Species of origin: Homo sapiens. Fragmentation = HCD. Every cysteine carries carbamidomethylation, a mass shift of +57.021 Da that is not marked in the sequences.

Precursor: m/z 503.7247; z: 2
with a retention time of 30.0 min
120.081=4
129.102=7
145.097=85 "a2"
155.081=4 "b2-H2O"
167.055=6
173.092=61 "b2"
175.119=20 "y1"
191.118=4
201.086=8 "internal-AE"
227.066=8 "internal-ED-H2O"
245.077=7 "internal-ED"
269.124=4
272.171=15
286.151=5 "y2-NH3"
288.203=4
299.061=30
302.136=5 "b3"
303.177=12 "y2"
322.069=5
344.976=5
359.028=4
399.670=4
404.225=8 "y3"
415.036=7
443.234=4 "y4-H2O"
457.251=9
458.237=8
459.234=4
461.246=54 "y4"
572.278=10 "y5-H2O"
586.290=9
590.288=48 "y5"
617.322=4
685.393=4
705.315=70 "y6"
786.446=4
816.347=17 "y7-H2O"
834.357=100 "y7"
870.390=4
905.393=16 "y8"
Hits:
1. TAEDEGTQR (0.99)
PTMs: none
Precursor error: -1.5 ppm
Cleavages seen: 8 of 8
Protein match: Intercellular adhesion molecule 1 (ICAM1, P05362)
Organism: Homo sapiens
Measured neutral mass: 1005.435 Da
Residues whose order the peaks leave open: none